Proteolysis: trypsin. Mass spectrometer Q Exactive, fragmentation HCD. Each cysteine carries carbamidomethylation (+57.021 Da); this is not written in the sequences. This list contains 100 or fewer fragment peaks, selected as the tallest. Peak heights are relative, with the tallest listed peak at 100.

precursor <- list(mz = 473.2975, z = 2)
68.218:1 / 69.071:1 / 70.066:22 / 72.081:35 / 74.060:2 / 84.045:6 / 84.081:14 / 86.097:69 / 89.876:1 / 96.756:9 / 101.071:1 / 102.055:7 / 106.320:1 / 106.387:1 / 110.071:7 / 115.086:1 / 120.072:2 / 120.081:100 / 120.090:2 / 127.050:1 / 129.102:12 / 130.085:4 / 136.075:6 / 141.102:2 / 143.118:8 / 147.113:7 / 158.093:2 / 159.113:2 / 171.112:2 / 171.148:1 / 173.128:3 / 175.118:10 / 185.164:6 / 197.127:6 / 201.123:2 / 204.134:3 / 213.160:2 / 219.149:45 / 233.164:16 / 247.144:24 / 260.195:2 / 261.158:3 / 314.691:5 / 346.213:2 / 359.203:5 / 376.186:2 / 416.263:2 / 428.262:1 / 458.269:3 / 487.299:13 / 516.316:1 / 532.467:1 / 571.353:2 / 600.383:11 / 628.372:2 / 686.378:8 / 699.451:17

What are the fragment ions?
175.118 (y1); 416.263 (y3); 487.299 (y4); 600.383 (y5); 699.451 (y6); 247.144 (b2); 346.213 (b3); 158.093 (y1-NH3); 219.149 (a2); 185.164 (internal VL-CO); 213.160 (internal VL); 72.081 (Imm-V); 84.045 (Imm-Q-NH3); 86.097 (Imm-L/I); 101.071 (Imm-Q); 120.081 (Imm-F)

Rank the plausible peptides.
FVVLAQLR - 99%

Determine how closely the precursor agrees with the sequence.
Calculated m/z: 473.2976; error: -0.3 ppm.

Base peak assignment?
The ion Imm-F gives the peak at m/z 120.081; it corresponds to the immonium ion of phenylalanine.